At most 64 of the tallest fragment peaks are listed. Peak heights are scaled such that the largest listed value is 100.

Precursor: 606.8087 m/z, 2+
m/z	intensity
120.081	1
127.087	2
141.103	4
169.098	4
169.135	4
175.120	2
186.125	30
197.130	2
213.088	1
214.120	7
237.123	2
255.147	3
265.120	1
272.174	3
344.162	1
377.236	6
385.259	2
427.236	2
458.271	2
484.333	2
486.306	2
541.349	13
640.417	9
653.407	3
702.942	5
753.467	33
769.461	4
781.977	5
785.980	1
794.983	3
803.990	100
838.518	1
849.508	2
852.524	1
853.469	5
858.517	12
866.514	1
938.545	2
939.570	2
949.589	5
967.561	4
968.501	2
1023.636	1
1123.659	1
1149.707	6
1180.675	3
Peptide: FPDPYYIAAR [0.90]
Modifications: none | Chemical formula: C59H81N13O15 | Monoisotopic mass: 1211.5975 Da | Share of listed intensity explained: 4% | From protein: Hydrogenase (C3Y92_00580, A0A4P6HFE0) | Residues whose order the peaks leave open: F1-P2, P4-A9
Fragment ions:
mz,ion
120.081,imm(F)
175.120,y(1)
427.236,y(7)(2+)
853.469,y(7)
968.501,y(8)
Likely co-fragmented peptide: NVTTVRPIGIEVGVLPR [z=3] - b(2) 214.120, y(2) 272.174, y(3) 385.259, y(5) 541.349, y(6) 640.417, y(7) 769.461, b(9) 938.545, b(11) 1180.675

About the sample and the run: Experimental condition: material: cells; genotype: wild type; treatment: electron donor: ethanol; dose: 20 mM; medium: sulfate basal medium with cobalt and vitamin B12; time: mid-exponential phase. The protease here was trypsin. The peptide ions were fragmented by HCD; the mass spectrometer was Orbitrap Exploris 480.